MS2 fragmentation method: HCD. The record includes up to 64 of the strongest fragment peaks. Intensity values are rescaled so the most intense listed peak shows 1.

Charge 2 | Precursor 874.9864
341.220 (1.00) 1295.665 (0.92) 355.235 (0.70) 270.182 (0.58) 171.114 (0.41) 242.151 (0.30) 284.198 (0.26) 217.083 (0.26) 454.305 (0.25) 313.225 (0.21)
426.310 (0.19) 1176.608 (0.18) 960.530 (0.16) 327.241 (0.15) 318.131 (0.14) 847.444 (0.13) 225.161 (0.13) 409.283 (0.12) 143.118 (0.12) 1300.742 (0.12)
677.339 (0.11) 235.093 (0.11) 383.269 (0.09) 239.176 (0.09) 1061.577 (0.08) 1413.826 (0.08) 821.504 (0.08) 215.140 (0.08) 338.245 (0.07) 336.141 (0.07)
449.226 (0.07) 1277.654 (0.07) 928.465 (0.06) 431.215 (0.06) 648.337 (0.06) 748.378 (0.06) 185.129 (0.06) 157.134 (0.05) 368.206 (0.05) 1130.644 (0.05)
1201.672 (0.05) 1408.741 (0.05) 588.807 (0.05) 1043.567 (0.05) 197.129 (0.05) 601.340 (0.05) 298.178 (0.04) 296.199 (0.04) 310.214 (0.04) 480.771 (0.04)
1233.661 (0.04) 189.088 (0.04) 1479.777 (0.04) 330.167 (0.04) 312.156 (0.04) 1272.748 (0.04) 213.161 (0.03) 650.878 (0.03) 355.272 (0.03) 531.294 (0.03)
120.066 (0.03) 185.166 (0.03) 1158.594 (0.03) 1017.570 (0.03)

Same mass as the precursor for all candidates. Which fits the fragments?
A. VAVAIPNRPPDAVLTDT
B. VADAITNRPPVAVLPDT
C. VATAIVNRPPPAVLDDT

A - VAVAIPNRPPDAVLTDT. Matched b and y ions stand at 20 for A, 3 for B and 3 for C.

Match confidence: high
Fragment assignments: y1+ (120.066); a2+ (143.118); internal AI-CO (157.134); b2+ (171.114); internal AI (185.129); internal VL-CO (185.166); internal LT-H2O (197.129); internal VL (213.161); internal LT (215.140); y2-H2O+ (217.083); y2+ (235.093); internal AVA (242.151); b3+ (270.182); internal VAI (284.198); internal LTD-H2O (312.156); a4+ (313.225); y3-H2O+ (318.131); internal LTD (330.167); y3+ (336.141); b4+ (341.220); internal AVAI (355.235); internal PNR (368.206); a5+ (426.310); y4-H2O+ (431.215); y4+ (449.226); b5+ (454.305); b12++ (601.340); y12++ (648.337); b13++ (650.878); internal PNRPPD (677.339); b8+ (821.504); y9+ (928.465); b11+ (1130.644); b12+ (1201.672); a13+ (1272.748); y12-H2O+ (1277.654); y12+ (1295.665); b13+ (1300.742); y13+ (1408.741); b14+ (1413.826); y14+ (1479.777)